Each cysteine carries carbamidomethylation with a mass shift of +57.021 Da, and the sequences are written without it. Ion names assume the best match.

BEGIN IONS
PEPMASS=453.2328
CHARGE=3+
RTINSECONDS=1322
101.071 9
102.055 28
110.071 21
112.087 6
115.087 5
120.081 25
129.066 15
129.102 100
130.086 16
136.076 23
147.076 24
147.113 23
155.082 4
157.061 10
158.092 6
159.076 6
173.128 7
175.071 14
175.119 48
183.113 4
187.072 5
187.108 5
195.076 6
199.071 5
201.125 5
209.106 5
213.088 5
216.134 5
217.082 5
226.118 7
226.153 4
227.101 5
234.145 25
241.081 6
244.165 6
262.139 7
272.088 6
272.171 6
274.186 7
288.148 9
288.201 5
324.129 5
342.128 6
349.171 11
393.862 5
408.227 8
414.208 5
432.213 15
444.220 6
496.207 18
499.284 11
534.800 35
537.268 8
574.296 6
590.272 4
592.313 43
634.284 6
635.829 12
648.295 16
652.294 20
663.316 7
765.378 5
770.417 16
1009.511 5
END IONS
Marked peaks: [(175.119, "y1+"), (574.296, "y5+"), (770.417, "y7+"), (499.284, "y9++"), (534.800, "y10++"), (592.313, "y11++"), (635.829, "y12++"), (175.071, "b2+"), (158.092, "y1-NH3+"), (157.061, "b2-H2O+"), (272.088, "b3-H2O+"), (147.076, "a2+"), (414.208, "int DAAR"), (101.071, "Imm-Q"), (112.087, "Imm-R-NH3")]
Peptide matches:
* SSDAARPVGQVDR: confident
Mods: none; Molecular formula: C54H92N20O21; Theoretical neutral mass: 1356.6746 Da; Mass error: +1.5 ppm; Intensity explained: 31%; From protein: KICSTOR complex protein SZT2 (SZT2, Q5T011); Position in protein: 2145-2157; Measured neutral mass: 1356.677 Da

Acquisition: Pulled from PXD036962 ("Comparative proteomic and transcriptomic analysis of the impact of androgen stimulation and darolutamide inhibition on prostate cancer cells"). The sample was sourced from Homo sapiens. Sample details: strain: VCaP; material: prostate cancer cell line. The digesting enzyme was trypsin. Instrument: Q Exactive Plus; fragmentation: HCD.